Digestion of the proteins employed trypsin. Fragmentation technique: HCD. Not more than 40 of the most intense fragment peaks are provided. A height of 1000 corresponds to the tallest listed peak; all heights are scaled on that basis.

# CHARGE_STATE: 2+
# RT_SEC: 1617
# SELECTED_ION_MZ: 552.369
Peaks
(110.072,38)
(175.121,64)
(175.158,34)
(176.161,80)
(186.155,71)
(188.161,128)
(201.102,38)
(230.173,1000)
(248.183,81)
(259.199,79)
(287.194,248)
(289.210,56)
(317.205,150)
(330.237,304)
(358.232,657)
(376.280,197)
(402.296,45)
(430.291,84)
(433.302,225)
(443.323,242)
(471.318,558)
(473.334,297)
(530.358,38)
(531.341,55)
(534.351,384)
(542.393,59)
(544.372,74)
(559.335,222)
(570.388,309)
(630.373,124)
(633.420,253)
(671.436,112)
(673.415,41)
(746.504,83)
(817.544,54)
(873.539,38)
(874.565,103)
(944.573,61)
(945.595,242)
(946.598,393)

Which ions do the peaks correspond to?
y1 +K(tmt) 376.280, y2 +G 433.302, y3 +T 534.351, y4 +V 633.420, y5 +I 746.504, y6 +A 817.544, b1 +(tmt)-G 287.194, b2 +A 358.232, b3 +I 471.318, b4 +V 570.388, b5 +T 671.436, a1 259.199, a2 330.237, a3 443.323, a4 542.393, intact tag 230.173

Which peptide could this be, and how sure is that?
(tmt)-GAIVTGK(tmt)
P(correct): 0.99
Not ruled out: n/a

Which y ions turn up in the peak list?
y1, y2, y3, y4, y5 and y6.